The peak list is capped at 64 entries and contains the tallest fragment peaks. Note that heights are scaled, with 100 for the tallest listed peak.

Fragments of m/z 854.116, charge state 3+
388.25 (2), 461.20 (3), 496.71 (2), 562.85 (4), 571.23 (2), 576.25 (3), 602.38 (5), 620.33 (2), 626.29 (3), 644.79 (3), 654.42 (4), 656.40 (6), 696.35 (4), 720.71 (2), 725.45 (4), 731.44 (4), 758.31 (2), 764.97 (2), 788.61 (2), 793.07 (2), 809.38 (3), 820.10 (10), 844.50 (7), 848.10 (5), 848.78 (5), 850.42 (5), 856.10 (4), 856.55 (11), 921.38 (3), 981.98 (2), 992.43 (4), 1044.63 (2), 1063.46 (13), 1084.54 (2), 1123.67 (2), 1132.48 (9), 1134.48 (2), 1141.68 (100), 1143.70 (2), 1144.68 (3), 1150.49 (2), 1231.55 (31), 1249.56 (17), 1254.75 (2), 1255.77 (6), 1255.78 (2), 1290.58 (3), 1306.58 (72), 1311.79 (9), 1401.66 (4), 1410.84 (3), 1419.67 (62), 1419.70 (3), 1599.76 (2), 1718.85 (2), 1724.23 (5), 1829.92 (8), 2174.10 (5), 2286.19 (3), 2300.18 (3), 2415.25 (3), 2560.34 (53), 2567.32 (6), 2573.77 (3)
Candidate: HVGGPM[+15.9949]YYAASVGLPTVLEK[+86.0368]LQK, probability 90%
Formula: C117H186N28O34S
Calculated monoisotopic mass: 2559.3407 Da
Matched intensity: 79%
Bonds covered: 14 of 22
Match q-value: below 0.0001
Protein match: Peroxisomal bifunctional enzyme (Ehhadh, Q9DBM2)
Protein's organism: Mus musculus
Order not fixed by the main ion series: H1-Y8, Q22-K23
Peak annotations:
- 388.25: y3+
- 461.20: b8++
- 496.71: b9++
- 602.38: y4+
- 644.79: b13-H2O++
- 656.40: y11++
- 731.44: y5+
- 809.38: b16++
- 844.50: y6+
- 848.10: precursor-H2O+++
- 921.38: b8+
- 992.43: b9+
- 1044.63: y8+
- 1063.46: b10+
- 1123.67: y9-H2O+
- 1132.48: b11-H2O+
- 1141.68: y9+
- 1150.49: b11+
- 1231.55: b12-H2O+
- 1249.56: b12+
- 1254.75: y10+
- 1306.58: b13+
- 1311.79: y11+
- 1401.66: b14-H2O+
- 1410.84: y12+
- 1419.67: b14+
- 1599.76: b16-H2O+
- 1829.92: b18+
- 2286.19: b21+
- 2560.34: precursor+

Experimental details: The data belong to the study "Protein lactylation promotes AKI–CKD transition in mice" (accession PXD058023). Sampled organism(s): Mus musculus. Sample details: material: kidney. The protease used was trypsin. The mass spectrometer used for acquisition was timsTOF Pro. Fragment peaks have been charge-reduced to 1+ wherever their charge could be determined.